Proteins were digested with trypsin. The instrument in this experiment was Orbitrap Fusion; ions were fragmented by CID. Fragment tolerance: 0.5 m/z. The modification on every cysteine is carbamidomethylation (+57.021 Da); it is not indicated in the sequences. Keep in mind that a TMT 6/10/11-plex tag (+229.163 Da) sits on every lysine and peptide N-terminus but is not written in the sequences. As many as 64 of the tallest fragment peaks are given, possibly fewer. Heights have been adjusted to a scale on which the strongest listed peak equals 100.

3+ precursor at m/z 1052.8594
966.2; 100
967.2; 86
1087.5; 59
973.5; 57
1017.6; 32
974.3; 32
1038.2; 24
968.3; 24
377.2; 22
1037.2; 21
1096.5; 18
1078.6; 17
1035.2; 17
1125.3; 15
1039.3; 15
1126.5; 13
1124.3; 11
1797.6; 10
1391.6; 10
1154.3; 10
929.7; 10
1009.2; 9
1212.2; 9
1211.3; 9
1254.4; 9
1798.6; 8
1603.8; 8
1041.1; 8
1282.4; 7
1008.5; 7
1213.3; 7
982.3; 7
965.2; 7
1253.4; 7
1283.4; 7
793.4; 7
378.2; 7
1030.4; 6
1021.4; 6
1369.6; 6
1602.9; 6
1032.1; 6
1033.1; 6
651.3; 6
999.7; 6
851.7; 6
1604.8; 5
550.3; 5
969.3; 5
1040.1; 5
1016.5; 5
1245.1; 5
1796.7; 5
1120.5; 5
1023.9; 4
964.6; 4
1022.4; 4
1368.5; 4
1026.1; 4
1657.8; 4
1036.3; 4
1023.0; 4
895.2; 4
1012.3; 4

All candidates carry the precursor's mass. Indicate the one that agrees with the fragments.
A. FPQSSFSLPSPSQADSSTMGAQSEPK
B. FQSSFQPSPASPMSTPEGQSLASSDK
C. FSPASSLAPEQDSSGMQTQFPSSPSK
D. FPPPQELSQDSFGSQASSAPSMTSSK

The answer is D. Matched b and y ion counts: 3 for A, 2 for B, 3 for C and 17 for D.

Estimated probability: 99%
Matched peaks: {"651.3": "y4", "966.2": "y7", "973.5": "b16++", "1021.4": "b7-NH3", "1022.4": "b7-NH3 isotope", "1037.2": "y8", "1038.2": "b7", "1039.3": "b7 isotope", "1096.5": "b19++", "1124.3": "y9", "1125.3": "b8", "1211.3": "y10", "1282.4": "y11", "1283.4": "y11 isotope", "1368.5": "b10", "1391.6": "b25++"}